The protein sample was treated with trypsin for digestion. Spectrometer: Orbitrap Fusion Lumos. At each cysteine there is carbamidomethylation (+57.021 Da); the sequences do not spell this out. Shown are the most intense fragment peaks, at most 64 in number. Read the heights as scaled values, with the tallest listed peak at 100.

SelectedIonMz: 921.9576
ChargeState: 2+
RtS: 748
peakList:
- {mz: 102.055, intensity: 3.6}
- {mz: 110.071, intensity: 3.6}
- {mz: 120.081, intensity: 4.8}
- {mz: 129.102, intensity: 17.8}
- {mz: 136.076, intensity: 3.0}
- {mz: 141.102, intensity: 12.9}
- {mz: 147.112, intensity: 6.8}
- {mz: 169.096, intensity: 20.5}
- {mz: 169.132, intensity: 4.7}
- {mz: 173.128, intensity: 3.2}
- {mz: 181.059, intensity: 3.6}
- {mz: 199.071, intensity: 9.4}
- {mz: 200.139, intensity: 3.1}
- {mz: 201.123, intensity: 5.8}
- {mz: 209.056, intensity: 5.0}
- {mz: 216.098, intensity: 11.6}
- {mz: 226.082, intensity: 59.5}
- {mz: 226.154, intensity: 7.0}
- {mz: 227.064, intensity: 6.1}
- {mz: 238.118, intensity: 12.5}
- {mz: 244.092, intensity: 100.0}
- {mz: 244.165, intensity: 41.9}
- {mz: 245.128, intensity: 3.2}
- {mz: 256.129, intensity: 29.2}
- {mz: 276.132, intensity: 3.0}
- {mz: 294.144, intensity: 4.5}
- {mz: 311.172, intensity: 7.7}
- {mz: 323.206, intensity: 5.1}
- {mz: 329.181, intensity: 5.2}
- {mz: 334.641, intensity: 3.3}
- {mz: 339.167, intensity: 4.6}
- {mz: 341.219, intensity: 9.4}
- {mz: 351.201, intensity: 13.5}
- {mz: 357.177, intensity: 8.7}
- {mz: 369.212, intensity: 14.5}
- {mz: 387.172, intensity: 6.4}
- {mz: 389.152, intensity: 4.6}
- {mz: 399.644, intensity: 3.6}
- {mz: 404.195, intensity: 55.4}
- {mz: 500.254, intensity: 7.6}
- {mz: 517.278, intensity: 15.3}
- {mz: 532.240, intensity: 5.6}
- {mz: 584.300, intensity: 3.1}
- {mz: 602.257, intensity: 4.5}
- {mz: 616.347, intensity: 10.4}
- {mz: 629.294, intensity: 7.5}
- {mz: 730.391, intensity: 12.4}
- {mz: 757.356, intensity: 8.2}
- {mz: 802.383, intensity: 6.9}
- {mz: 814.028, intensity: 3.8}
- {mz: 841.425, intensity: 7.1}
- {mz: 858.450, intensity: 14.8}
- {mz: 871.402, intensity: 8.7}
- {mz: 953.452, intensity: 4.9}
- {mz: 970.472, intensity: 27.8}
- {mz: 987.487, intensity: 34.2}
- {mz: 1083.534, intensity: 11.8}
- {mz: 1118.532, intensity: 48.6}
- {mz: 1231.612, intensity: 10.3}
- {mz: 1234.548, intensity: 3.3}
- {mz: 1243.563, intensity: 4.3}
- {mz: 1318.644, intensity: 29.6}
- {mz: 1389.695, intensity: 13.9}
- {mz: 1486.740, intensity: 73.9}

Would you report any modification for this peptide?
No reportable modification.

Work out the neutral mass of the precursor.
From (m/z − 1.00728) × 2 we get 1841.901 Da.

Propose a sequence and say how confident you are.
ENIPASLMEQNVICPK (99%)

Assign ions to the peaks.
147.11 y1 +K, 244.17 y2 +P, 404.20 y3 +C, 517.28 y4 +I, 616.35 y5 +V, 730.39 y6 +N, 858.45 y7 +Q, 987.49 y8 +E, 1118.53 y9 +M, 1231.61 y10 +L, 1318.64 y11 +S, 1389.70 y12 +A, 1486.74 y13 +P, 244.09 b2 +EN, 357.18 b3 +I, 129.10 y1-H2O, 226.15 y2-H2O, 387.17 y3-NH3, 500.25 y4-NH3, 841.43 y7-NH3, 970.47 y8-NH3, 226.08 b2-H2O, 227.06 b2-NH3, 339.17 b3-H2O, 102.06 a1, 216.10 a2, 329.18 a3, 141.10 int(PA-CO), 169.10 int(PA), 173.13 int(SL-CO), 201.12 int(SL), 238.12 int(PAS-H2O), 256.13 int(PAS), 369.21 int(IPAS), 629.29 int(PASLME)